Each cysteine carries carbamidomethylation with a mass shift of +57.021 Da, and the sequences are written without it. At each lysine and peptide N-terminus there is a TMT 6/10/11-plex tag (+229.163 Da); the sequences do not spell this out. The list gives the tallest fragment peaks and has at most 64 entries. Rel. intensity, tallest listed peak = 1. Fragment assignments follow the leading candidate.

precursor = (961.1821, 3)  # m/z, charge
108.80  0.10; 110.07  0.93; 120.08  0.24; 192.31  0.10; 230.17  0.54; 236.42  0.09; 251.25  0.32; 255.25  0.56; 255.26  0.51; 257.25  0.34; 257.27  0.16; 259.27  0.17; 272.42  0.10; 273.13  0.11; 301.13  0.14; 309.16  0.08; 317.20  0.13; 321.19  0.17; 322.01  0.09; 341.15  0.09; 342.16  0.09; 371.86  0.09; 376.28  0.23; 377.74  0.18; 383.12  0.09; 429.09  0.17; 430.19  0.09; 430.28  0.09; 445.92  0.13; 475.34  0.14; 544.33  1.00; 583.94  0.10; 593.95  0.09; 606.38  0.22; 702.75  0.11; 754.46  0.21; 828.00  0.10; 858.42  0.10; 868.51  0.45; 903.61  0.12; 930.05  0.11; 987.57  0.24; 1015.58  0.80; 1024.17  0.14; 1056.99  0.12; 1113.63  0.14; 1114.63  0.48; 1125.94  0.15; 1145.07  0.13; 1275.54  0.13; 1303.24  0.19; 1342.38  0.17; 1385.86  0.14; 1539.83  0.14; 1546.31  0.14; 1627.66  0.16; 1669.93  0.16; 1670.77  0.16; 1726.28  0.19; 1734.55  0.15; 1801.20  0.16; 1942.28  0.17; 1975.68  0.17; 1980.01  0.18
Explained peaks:
110.07,immonium H
120.08,immonium F
230.17,intact tag
317.20,b1
376.28,y1
430.19,int VTND
430.28,b2
475.34,y2
544.33,b3
606.38,y3
754.46,b5
868.51,b7
1015.58,b8
1114.63,b9
Best candidate: SINPLGGFVHYGEVTNDFVMVK
How sure: high, 90%
Monoisotopic mass: 2880.5250 Da
Mass error: -0.2 ppm
Matched intensity: 41%
Neutral mass: 2880.524 Da
Stretches of unproven order: P4-L5, H10-V19

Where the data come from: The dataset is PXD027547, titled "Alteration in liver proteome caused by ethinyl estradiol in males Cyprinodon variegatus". Material from Cyprinodon variegatus was analysed. Sample conditions: run type: fraction series; material: liver; sex: male; TMT mix: 5 ethinyl estradiol 100 ng/L pools and 5 solvent control (DMSO) pools; time: 7 days exposure. Proteins were subjected to digestion with trypsin. The peptides were measured on LTQ Orbitrap Elite.